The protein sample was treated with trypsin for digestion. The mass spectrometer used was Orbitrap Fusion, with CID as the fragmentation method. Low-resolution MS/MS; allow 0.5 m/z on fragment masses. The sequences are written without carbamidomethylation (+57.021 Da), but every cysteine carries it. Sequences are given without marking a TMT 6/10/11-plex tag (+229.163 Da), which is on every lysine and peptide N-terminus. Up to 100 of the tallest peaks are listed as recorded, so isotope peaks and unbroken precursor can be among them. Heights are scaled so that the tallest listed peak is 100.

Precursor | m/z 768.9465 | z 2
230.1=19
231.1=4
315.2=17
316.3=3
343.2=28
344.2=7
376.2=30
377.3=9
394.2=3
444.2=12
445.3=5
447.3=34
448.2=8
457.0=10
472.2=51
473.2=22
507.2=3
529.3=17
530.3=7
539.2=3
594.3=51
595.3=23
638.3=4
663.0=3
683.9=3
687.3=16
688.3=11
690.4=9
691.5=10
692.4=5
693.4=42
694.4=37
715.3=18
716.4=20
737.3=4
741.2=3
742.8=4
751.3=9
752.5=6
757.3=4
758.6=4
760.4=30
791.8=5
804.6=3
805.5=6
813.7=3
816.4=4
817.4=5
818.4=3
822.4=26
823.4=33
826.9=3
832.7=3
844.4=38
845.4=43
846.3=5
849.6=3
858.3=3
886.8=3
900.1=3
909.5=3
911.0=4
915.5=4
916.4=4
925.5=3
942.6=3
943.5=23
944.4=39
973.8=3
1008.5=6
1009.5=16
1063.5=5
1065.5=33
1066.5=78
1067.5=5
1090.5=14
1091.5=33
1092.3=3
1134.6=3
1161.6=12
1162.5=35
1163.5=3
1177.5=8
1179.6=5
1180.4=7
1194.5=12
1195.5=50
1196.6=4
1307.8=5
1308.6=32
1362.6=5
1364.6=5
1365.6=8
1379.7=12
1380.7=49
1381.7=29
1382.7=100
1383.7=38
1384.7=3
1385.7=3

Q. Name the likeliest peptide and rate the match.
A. LEGWEVFAK [0.99]

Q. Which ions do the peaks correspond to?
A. 472.2 = b2; 594.3 = y3; 693.4 = y4; 844.4 = b5; 447.3 = y2; 1065.5 = y7; 376.2 = y1; 343.2 = b1; 822.4 = y5; 595.3 = y3 isotope; 943.5 = b6; 473.2 = b2 isotope; 715.3 = b4; 529.3 = b3; 315.2 = a1; 687.3 = a4; 1090.5 = b7; 1194.5 = y8; 444.2 = a2; 1161.6 = b8; 377.3 = y1 isotope; 448.2 = y2 isotope; 1177.5 = y8-NH3; 530.3 = b3 isotope; 1008.5 = y6; 816.4 = a5; 925.5 = b6-H2O

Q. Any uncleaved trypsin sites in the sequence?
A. Zero.

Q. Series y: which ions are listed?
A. y1, y2, y3, y4, y5, y6, y7 and y8.

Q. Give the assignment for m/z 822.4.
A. m/z: 822.4 | Ion: y5 | Description: the last 5 residues (EVFAK), charge 1+

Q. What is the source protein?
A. NADH dehydrogenase [ubiquinone] 1 alpha subcomplex subunit 11 (NDUFA11, Q86Y39), residues 130 to 138.